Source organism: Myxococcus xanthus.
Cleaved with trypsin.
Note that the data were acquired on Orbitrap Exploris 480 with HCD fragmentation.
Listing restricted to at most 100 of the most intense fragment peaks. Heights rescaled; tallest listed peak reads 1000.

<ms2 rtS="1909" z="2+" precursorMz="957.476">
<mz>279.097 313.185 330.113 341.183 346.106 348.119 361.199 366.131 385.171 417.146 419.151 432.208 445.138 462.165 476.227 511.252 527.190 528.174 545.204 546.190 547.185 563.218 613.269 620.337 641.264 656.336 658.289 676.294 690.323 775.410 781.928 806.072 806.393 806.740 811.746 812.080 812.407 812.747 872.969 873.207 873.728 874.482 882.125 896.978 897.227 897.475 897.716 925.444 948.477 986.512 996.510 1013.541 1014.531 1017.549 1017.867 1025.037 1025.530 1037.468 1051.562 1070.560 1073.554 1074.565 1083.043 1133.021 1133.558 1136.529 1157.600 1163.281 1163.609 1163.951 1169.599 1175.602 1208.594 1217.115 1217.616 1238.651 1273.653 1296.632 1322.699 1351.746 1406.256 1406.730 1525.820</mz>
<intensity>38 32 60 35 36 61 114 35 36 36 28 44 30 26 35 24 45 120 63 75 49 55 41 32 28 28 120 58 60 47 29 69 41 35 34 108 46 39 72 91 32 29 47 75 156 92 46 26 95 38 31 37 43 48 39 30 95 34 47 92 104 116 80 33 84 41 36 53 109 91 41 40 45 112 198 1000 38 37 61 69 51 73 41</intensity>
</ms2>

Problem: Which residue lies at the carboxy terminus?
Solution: It is arginine (R).

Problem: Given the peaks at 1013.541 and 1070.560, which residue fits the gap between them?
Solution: A residue mass of 57.021, that of glycine (G), matches the observed gap of 57.019.

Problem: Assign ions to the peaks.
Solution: {"361.199": "y2 +WR", "476.227": "y3 +D", "690.323": "y5 +VD", "1013.541": "y8 +PII", "1070.560": "y9 +G", "1238.651": "y11 +PA", "1351.746": "y12 +I", "462.165": "b4", "563.218": "b5 +T", "676.294": "b6 +I", "996.510": "y8-NH3", "775.410": "y14-H2O++", "330.113": "b3-NH3", "445.138": "b4-NH3", "545.204": "b5-H2O", "546.190": "b5-NH3", "658.289": "b6-H2O", "948.477": "prec-H2O++"}

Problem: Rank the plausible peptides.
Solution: QAM[Oxidation]DTIPAGPIIVDDWR (confidence 99%)